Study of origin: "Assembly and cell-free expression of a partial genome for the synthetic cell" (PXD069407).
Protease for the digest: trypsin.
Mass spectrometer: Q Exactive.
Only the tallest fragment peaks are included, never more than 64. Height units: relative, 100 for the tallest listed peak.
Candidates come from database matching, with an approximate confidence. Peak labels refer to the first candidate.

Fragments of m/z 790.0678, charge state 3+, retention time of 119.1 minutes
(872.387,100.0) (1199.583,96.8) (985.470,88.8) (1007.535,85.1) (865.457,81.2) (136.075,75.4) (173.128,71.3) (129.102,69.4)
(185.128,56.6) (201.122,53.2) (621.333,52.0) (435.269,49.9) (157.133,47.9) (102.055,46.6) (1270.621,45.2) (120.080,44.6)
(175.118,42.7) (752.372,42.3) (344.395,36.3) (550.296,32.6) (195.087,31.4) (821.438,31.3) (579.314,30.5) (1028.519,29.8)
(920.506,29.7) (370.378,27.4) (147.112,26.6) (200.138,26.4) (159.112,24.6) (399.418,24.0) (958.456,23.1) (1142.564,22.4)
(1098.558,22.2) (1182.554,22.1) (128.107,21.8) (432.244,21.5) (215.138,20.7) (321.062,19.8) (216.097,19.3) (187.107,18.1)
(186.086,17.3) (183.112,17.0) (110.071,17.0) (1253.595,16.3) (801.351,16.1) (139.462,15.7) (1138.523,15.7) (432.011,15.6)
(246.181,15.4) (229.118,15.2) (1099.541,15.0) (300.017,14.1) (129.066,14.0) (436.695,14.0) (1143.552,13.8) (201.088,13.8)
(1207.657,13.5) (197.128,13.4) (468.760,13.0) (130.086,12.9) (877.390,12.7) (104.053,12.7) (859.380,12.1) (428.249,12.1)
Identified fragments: 175.118 (y1 +R) | 435.269 (y3 +LF) | 550.296 (y4 +D) | 621.333 (y5 +A) | 752.372 (y6 +M) | 865.457 (y7 +L) | 1028.519 (y8 +Y) | 1142.564 (y9 +N) | 1199.583 (y10 +G) | 1270.621 (y11 +A) | 195.087 (b2 +GH) | 801.351 (b7) | 872.387 (b8 +A) | 436.695 (b8 2+) | 985.470 (b9 +L) | 1098.558 (b10 +L) | 1182.554 (y10-NH3) | 1253.595 (y11-NH3) | 958.456 (b18-H2O 2+) | 129.066 (internal AG) | 157.133 (internal AL-CO) | 173.128 (internal SL-CO) | 183.112 (internal SL-H2O) | 185.128 (internal AL) | 201.088 (internal EA) | 201.122 (internal SL) | 229.118 (internal DL) | 102.055 (imm(E)) | 104.053 (imm(M)) | 110.071 (imm(H)) | 120.080 (imm(F)) | 136.075 (imm(Y))
Putative IDs:
  GHNYSLEALLAGNYLMADLFR, fairly confident
PTMs: none | Bond coverage: 14 of 20 | Source protein: Phosphatidylserine decarboxylase proenzyme (psd, P0A8K3) | Position in protein: 109-129